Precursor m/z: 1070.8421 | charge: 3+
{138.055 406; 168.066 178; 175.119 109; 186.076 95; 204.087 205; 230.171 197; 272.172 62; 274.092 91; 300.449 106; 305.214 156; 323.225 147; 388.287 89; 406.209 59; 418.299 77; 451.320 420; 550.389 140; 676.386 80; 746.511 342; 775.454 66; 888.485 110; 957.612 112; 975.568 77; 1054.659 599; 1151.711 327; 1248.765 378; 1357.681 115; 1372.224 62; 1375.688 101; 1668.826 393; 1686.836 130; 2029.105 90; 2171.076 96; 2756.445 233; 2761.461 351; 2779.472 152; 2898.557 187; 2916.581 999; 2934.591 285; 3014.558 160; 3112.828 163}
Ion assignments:
- 451.320: y1
- 550.389: y2
- 746.511: y4
- 957.612: y6
- 1054.659: y7
- 1151.711: y8
- 1248.765: y9
- 888.485: b6-H3PO4
- 406.209: PPPN internal
- 305.214: intact tag
Best candidate: [TMTpro]-AGT[Phospho]RTDS[Phospho]REDEIS[Phospho]PPPPNPVVK[TMTpro]
Conf.: 0.45
Runners-up: [TMTpro]-AGTRT[Phospho]DS[Phospho]REDEIS[Phospho]PPPPNPVVK[TMTpro], probability 0.40
Species: Homo sapiens

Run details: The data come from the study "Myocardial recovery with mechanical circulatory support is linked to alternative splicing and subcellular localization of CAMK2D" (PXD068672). The sample was obtained from Homo sapiens. Recorded for this sample: material: left ventricular myocardium. The proteins were cleaved with trypsin. Note that the instrument was Q Exactive HF-X. Fragment peaks have been charge-reduced to 1+ wherever their charge could be determined.